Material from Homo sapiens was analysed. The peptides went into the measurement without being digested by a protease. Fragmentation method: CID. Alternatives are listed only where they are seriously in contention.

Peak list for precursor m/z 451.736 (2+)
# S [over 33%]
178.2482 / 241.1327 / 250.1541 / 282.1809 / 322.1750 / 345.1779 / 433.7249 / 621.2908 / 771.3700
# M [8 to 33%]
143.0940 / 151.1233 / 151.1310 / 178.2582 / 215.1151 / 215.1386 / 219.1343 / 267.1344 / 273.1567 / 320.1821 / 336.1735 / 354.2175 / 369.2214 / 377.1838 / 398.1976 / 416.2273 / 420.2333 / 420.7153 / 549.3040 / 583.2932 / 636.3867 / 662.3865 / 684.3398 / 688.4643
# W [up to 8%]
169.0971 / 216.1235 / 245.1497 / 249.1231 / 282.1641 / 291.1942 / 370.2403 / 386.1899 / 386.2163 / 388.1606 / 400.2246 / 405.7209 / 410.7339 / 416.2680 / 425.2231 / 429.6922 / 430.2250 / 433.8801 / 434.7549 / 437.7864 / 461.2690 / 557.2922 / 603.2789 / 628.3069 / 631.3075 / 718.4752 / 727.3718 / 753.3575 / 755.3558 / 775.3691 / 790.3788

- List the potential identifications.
  APLPGM(ox)TSL
Confidence: 98%

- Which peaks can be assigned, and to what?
  621.2908 -> y6+; 282.1809 -> b3+; 771.3700 -> b8+; 583.2932 -> b6+; 320.1821 -> y3+; 684.3398 -> b7+; 219.1343 -> y2+; 603.2789 -> y6-H2O+; 753.3575 -> b8-H2O+; 557.2922 -> y6-CH4SO+; 169.0971 -> b2+